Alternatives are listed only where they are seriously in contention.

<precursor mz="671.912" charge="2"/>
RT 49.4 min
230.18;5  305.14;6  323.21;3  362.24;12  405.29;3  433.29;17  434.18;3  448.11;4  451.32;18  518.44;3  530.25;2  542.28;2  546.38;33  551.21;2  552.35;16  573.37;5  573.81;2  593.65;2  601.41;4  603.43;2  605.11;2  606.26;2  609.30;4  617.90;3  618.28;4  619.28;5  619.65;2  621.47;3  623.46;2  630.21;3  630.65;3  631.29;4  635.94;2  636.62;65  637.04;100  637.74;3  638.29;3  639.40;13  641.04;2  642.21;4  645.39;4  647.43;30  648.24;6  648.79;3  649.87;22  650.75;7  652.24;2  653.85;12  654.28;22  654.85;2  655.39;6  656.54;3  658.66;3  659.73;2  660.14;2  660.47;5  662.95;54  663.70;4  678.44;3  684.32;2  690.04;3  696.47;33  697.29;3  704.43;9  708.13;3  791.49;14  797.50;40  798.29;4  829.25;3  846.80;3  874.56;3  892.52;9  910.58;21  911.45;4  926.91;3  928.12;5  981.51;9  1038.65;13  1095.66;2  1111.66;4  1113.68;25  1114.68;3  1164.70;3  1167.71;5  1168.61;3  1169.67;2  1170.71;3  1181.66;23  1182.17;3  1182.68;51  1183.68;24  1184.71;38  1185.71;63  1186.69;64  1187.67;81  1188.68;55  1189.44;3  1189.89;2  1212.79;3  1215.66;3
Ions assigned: 451.32 y1, 552.35 y2, 639.40 y3, 696.47 y4, 797.50 y5, 910.58 y6, 981.51 y7, 362.24 b1, 433.29 b2, 546.38 b3, 647.43 b4, 704.43 b5, 791.49 b6, 892.52 b7, 621.47 y3-H2O, 678.44 y4-H2O, 874.56 b7-H2O, 405.29 a2, 518.44 a3, 662.95 prec-H2O++, 434.18 b2 iso1, 648.24 b4 iso1, 697.29 y4 iso1, 911.45 y6 iso1
Match: [TMTpro]-GALTGSTK[TMTpro]
Confidence: 99%
Also possible: -
PTMs: a TMTpro tag on the N-terminus and a TMTpro tag on K8
Elemental formula: C46[13C]14H105N11[15N]4O18
Calculated monoisotopic mass: 1341.8113 Da
Backbone bonds with an ion: 7 of 7
Protein's organism: Streptomyces formicae
Residues the ladder does not order: none

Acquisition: Sample species: Streptomyces formicae. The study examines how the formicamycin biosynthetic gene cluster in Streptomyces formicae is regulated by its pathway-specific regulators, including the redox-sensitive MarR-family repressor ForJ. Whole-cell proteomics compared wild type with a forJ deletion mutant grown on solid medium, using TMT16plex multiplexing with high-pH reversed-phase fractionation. Experimental condition: material: whole-cell biomass; medium: SFM agar; time: 5 days growth. Proteins were subjected to digestion with trypsin. Which instrument and fragmentation? Orbitrap Eclipse and CID. The fragment scans are low resolution (about ±0.5 m/z).